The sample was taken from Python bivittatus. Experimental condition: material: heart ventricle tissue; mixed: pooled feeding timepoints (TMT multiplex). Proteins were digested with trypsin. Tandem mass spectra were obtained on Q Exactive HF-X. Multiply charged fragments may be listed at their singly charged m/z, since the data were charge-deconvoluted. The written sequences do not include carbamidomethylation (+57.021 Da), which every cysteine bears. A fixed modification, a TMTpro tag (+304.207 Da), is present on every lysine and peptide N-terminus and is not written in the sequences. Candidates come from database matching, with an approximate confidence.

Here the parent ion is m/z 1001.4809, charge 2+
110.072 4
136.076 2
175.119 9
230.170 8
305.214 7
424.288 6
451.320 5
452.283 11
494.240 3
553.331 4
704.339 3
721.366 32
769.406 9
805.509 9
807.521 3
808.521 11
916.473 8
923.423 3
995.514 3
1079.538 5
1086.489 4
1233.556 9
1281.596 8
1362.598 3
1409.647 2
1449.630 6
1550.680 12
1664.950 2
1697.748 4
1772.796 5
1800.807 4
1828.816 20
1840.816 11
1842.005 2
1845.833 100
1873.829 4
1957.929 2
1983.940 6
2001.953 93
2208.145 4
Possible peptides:
  FTSEFYSDQVSTMR [99%]
Precursor error: -0.1 ppm | Intensity explained: 54% | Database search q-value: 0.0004 | From protein: Complement component C9 (C9, A0A9F2R919) | Position in protein: 188-201 | Organism: Python bivittatus
Assignments:
y1	175.119
y4	494.240
y6	721.366
y8	923.423
y9	1086.489
y10	1233.556
y11	1362.598
y12	1449.630
y13	1550.680
b1	452.283
b2	553.331
b4	769.406
b5	916.473
b6	1079.538
b8	1281.596
b9	1409.647
y6-NH3	704.339
a1	424.288
prec	2001.953
Imm-Y	136.076
tag ion	305.214